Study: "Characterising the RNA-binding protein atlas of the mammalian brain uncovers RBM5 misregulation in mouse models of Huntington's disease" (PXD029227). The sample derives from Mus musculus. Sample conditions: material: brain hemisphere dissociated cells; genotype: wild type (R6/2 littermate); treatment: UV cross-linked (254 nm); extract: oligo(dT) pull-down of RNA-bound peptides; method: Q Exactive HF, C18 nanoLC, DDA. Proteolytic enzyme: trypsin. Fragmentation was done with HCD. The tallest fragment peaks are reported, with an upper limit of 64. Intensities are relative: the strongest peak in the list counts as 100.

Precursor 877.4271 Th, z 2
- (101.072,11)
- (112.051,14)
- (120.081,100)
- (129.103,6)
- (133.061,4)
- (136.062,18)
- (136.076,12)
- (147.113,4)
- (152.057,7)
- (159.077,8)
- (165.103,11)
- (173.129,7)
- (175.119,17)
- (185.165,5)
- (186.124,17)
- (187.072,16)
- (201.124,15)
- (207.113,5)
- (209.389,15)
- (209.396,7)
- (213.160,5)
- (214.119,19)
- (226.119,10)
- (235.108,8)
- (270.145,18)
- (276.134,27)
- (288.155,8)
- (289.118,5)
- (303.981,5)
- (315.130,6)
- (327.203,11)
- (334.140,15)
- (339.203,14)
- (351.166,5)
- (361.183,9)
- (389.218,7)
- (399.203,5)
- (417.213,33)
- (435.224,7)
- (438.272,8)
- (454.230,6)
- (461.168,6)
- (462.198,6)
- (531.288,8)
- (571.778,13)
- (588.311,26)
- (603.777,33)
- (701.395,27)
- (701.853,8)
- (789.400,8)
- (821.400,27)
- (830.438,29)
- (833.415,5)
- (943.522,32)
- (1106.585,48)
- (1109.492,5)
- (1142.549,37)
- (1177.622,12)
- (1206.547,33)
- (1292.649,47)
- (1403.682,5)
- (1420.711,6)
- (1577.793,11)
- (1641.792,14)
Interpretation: DAFQN(deam)AYLELGGLGER
Reliability: very high, 99%
Modified residues: deamidation on N5; Molecular formula: C77H116N20O27; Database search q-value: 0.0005; From protein: Sodium/potassium-transporting ATPase subunit alpha-1 (Atp1a1, Q8VDN2); Residues: 536-551; Species: Mus musculus; Precursor neutral mass: 1752.840 Da; Order not shown by the fragments: D1-A2, G12-L13, G14-E15
What each peak is:
- (101.072,11) "imm(Q)"
- (112.051,14) "?"
- (120.081,100) "imm(F)"
- (129.103,6) "?"
- (133.061,4) "?"
- (136.062,18) "?"
- (136.076,12) "imm(Y)"
- (147.113,4) "?"
- (152.057,7) "?"
- (159.077,8) "a2"
- (165.103,11) "?"
- (173.129,7) "?"
- (175.119,17) "y1"
- (185.165,5) "?"
- (186.124,17) "?"
- (187.072,16) "b2"
- (201.124,15) "?"
- (207.113,5) "internal-AY-CO"
- (209.389,15) "?"
- (209.396,7) "?"
- (213.160,5) "?"
- (214.119,19) "?"
- (226.119,10) "?"
- (235.108,8) "internal-AY"
- (270.145,18) "?"
- (276.134,27) "internal-FQ"
- (288.155,8) "?"
- (289.118,5) "?"
- (303.981,5) "?"
- (315.130,6) "internal-QN(deam)A"
- (327.203,11) "?"
- (334.140,15) "b3"
- (339.203,14) "?"
- (351.166,5) "?"
- (361.183,9) "y3"
- (389.218,7) "?"
- (399.203,5) "?"
- (417.213,33) "?"
- (435.224,7) "?"
- (438.272,8) "?"
- (454.230,6) "?"
- (461.168,6) "?"
- (462.198,6) "b4"
- (531.288,8) "y5"
- (571.778,13) "?"
- (588.311,26) "y6"
- (603.777,33) "?"
- (701.395,27) "y7"
- (701.853,8) "y13-H2O²⁺"
- (789.400,8) "?"
- (821.400,27) "?"
- (830.438,29) "y8"
- (833.415,5) "?"
- (943.522,32) "y9"
- (1106.585,48) "y10"
- (1109.492,5) "?"
- (1142.549,37) "?"
- (1177.622,12) "y11"
- (1206.547,33) "?"
- (1292.649,47) "y12"
- (1403.682,5) "y13-NH3"
- (1420.711,6) "y13"
- (1577.793,11) "?"
- (1641.792,14) "?"